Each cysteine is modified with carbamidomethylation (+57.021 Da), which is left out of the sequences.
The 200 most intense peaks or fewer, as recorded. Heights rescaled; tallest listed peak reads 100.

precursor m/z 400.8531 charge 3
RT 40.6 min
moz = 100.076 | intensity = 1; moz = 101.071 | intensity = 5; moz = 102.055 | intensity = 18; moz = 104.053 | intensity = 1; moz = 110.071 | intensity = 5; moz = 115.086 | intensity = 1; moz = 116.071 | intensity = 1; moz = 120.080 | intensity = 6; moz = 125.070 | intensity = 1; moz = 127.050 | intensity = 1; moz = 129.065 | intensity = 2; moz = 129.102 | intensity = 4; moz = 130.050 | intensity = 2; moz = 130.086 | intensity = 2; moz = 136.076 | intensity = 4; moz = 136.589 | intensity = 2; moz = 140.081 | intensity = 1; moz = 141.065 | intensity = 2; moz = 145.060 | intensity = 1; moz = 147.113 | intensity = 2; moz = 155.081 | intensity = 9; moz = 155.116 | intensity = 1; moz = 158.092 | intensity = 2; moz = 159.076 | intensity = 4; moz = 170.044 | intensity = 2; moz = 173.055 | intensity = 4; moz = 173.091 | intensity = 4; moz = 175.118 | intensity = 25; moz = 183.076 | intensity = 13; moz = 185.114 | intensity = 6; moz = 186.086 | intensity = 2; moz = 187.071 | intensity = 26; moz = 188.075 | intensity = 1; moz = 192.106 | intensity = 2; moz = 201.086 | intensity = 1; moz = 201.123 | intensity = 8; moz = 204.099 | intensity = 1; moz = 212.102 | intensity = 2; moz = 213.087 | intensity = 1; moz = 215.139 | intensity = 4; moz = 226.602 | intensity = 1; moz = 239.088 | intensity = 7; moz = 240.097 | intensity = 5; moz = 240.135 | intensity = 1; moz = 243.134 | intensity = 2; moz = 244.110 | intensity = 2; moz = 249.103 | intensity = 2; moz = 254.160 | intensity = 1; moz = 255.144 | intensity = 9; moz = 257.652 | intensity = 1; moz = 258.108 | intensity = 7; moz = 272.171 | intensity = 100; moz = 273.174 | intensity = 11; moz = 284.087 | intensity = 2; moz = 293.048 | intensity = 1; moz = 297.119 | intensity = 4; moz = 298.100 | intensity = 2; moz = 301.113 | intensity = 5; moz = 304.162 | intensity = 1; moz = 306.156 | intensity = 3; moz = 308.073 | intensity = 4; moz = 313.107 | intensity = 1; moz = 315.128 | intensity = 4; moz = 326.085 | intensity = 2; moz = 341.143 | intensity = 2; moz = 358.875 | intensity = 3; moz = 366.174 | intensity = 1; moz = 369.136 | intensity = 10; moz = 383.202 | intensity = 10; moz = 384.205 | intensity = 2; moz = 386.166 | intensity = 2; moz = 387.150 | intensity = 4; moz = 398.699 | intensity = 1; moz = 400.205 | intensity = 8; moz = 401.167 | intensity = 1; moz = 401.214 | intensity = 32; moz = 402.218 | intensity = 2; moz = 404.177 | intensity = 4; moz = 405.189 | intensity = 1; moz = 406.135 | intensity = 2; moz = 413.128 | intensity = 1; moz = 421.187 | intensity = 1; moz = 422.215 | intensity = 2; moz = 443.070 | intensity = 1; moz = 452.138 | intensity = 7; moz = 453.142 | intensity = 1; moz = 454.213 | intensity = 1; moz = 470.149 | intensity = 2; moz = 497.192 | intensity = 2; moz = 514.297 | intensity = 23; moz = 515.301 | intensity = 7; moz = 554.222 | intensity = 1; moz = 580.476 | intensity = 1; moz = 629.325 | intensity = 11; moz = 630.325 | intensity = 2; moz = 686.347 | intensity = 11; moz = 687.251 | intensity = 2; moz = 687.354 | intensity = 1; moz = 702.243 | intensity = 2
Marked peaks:
175.118  y1 +R
272.171  y2 +P
136.589  y2²⁺
514.297  y4 +IE
257.652  y4²⁺
629.325  y5 +D
686.347  y6 +G
201.086  b2 +EA
258.108  b3 +G
387.150  b4 +E
687.251  b7 +QGD
158.092  y1-NH3
254.160  y2-H2O
255.144  y2-NH3
383.202  y3-H2O
192.106  y3-H2O²⁺
398.699  y7-H2O²⁺
183.076  b2-H2O
240.097  b3-H2O
369.136  b4-H2O
497.192  b5-H2O
554.222  b6-H2O
102.055  a1
173.091  a2
129.065  AG internal
145.060  GD-CO internal
159.076  GE-CO internal
173.055  GD internal
186.086  QG internal
187.071  GE internal
215.139  IE-CO internal
243.134  IE internal
297.119  GEQ-H2O internal
301.113  QGD internal
315.128  GEQ internal
386.166  AGEQ internal
101.071  imm Q
188.075  GE internal M+1
273.174  y2 M+1
384.205  y3-H2O M+1
515.301  y4 M+1
630.325  y5 M+1
687.354  y6 M+1
Match: EAGEQGDIEPR (0.99)
Chemical formula: C48H77N15O21; Monoisotopic mass: 1199.5418 Da; Error: -3.6 ppm; Bond coverage: 8 of 10; Precursor neutral mass: 1199.537 Da; Order not shown by the fragments: E1-A2, I8-E9

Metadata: The sample comes from Homo sapiens. Recorded for this sample: material: colorectal tissue, microdissected cells (FFPE); clinical group: cancer. Digestion enzyme: trypsin. The fragmentation method was HCD.